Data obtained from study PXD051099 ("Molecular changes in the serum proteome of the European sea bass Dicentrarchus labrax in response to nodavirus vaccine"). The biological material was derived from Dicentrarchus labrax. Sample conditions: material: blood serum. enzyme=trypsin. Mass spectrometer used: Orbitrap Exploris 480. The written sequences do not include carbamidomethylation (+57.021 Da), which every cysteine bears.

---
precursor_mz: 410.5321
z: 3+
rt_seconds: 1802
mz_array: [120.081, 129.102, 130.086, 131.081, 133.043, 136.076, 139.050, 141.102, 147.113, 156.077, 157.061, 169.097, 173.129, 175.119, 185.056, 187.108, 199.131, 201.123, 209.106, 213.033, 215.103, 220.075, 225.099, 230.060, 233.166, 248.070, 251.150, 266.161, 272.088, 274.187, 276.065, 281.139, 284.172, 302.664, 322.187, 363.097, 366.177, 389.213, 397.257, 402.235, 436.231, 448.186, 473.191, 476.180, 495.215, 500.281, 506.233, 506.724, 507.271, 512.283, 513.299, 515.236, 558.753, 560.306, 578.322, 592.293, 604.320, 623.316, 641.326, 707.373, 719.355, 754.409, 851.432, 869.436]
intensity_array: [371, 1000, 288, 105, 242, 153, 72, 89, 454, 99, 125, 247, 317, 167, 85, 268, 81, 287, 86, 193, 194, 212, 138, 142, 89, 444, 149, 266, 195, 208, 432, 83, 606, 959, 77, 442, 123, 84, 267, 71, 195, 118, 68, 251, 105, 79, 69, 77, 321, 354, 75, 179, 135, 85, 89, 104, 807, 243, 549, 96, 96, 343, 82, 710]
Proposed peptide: LSCDIEDIHK (prob. 0.99)
Elemental formula: C51H84N14O19S; Calculated mass: 1228.5758 Da; Precursor error: -1.1 ppm; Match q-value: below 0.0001; Species: Dicentrarchus labrax
Annotation:
| m/z | ion |
|---|---|
| 147.113 | y1 |
| 284.172 | y2 |
| 397.257 | y3 |
| 199.131 | y3++ |
| 512.283 | y4 |
| 641.326 | y5 |
| 754.409 | y6 |
| 869.436 | y7 |
| 515.236 | y8++ |
| 558.753 | y9++ |
| 201.123 | b2 |
| 476.180 | b4 |
| 129.102 | y1-H2O |
| 130.086 | y1-NH3 |
| 266.161 | y2-H2O |
| 623.316 | y5-H2O |
| 851.432 | y7-H2O |
| 506.233 | y8-H2O++ |
| 506.724 | y8-NH3++ |
| 173.129 | a2 |
| 448.186 | a4 |
| 363.097 | SCD internal |
| 366.177 | DIH internal |
| 473.191 | DIED internal |
| 133.043 | imm. C(cam) |